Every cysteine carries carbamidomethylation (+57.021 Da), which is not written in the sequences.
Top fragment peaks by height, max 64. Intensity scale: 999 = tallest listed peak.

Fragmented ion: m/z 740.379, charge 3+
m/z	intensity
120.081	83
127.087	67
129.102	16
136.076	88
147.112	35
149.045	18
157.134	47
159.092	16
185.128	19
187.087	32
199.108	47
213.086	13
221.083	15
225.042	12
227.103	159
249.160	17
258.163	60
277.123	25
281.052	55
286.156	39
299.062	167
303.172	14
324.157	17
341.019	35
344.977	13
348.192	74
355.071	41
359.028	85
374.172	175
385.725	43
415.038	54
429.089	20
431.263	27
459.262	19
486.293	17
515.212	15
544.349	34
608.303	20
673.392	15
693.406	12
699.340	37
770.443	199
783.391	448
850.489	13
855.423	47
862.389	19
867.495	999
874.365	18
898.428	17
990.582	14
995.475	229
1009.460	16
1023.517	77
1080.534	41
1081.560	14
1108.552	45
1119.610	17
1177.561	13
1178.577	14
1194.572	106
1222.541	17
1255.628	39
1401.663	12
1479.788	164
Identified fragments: 147.112 y1 | 431.263 y4 | 544.349 y5 | 673.392 y6 | 770.443 y7 | 385.725 y7^2 | 867.495 y8 | 185.128 b2 | 348.192 b3 | 862.389 b8 | 1009.460 b9 | 129.102 y1-18 | 1222.541 b11-17 | 157.134 a2 | 324.157 internal-PPE | 608.303 internal-PPEIGN | 120.081 imm. F | 136.076 imm. Y
Assignment: ALYLGDNDFETLPPEIGNLK - high, 99%
PTMs: none
Elemental formula: C101H155N23O33
Monoisotopic mass: 2218.1158 Da
Cleavages seen: 10 of 19
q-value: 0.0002
Neutral mass: 2218.115 Da
Order taken from the database: A1-L2, L4-D8, E10-L12, G17-L19

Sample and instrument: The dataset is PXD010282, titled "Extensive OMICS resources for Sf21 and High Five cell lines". The study covers Spodoptera frugiperda and Trichoplusia ni. Proteins were subjected to digestion with trypsin. Multiply charged fragments may be listed at their singly charged m/z, since the data were charge-deconvoluted.